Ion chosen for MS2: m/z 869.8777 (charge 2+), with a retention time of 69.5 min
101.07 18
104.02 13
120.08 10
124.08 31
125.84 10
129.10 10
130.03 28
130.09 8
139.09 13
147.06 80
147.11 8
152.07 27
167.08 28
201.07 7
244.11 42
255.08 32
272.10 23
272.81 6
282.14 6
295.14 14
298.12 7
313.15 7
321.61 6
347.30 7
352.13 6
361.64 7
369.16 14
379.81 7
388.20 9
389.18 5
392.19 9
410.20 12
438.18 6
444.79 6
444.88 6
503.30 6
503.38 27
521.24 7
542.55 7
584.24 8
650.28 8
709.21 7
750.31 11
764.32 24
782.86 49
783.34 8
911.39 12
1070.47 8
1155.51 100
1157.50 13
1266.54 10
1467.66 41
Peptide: C(+71.04)PPSQPFFNEDQMK, probability 0.90
Mods: propionamide on C1
Chemical formula: C76H111N19O24S2
Theoretical neutral mass: 1737.7491 Da
Precursor error: -4.7 ppm
Backbone bonds with an ion: 9 of 13
Taxon: Homo sapiens
Peak labels: 147.11 y1 | 521.24 y4 | 650.28 y5 | 764.32 y6 | 911.39 y7 | 1155.51 y9 | 1467.66 y12 | 782.86 y13²⁺ | 272.10 b2 | 369.16 b3 | 584.24 b5 | 129.10 y1-H2O | 130.09 y1-NH3 | 388.20 y3-H2O | 389.18 y3-NH3 | 1266.54 y10-NH3 | 438.18 b4-H2O | 147.06 a1 | 244.11 a2 | 282.14 PPS internal | 295.14 PSQ-H2O internal | 313.15 PSQ internal | 410.20 PPSQ internal | 750.31 PFFNED internal | 101.07 imm(Q) | 120.08 imm(F)

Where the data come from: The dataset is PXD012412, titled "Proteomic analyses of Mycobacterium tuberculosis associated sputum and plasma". The study covers Mycobacterium tuberculosis and Homo sapiens. Sample details: extract: FASP tryptic digest. Enzymatic digestion was performed using trypsin. Mass spectrometer Q Exactive, fragmentation HCD.